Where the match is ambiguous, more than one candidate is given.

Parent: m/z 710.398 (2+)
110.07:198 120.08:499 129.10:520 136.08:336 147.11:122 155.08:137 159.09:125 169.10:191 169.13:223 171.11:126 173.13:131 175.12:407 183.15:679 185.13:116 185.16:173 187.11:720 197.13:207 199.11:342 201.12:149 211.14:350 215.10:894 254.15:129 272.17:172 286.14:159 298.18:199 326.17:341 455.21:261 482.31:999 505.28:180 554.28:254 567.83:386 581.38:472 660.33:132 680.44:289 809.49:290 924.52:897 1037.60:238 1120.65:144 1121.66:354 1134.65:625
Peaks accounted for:
* 175.12 = y1 +R
* 272.17 = y2 +P
* 482.31 = y4 +PL
* 581.38 = y5 +V
* 680.44 = y6 +V
* 809.49 = y7 +E
* 924.52 = y8 +D
* 1037.60 = y9 +L
* 1134.65 = y10 +P
* 567.83 = y10++
* 215.10 = b2 +DV
* 286.14 = b3 +A
* 187.11 = a2
* 169.10 = int. AP
* 169.13 = int. VP-CO
* 171.11 = int. VA
* 183.15 = int. PL-CO
* 197.13 = int. VP
* 211.14 = int. PL
* 326.17 = int. PLD
* 455.21 = int. PLDE
* 554.28 = int. PLDEV
Putative peptide: DVAPLDEVVPLPR
Assignment confidence: firm
Modifications: none; Explained intensity: 70%; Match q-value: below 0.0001; Residues the ladder does not order: D1-V2, P10-L11

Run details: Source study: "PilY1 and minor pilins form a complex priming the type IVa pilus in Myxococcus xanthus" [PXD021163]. Taxon: Myxococcus xanthus DK 1622. Conditions of this sample: strain: DK1622 derivative. The digesting enzyme was trypsin. Acquired on Q Exactive.